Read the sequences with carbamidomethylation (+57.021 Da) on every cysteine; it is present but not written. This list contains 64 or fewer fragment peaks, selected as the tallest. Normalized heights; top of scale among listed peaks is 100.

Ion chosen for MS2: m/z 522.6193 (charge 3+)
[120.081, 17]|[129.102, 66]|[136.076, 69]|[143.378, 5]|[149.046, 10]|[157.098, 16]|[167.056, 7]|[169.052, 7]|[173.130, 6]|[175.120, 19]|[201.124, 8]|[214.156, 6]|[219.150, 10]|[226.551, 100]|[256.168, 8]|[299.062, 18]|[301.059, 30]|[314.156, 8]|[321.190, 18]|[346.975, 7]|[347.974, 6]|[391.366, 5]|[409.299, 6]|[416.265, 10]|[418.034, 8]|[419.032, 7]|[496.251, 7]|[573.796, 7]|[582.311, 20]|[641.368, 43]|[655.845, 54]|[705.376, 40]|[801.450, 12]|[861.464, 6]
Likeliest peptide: GVVFFRDQEISIR
Estimated probability: 90%
Chemical formula: C71H112N20O20
Monoisotopic mass: 1564.8362 Da
Error: -0.1 ppm
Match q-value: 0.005
What each peak is:
175.120  y1
582.311  y9^2
655.845  y10^2
705.376  y11^2
157.098  b2
256.168  b3
573.796  y9-NH3^2
129.102  a2
120.081  imm F

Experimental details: Organism: Fomitopsis pinicola. The protease used was trypsin. The instrument in this experiment was Orbitrap Exploris 480.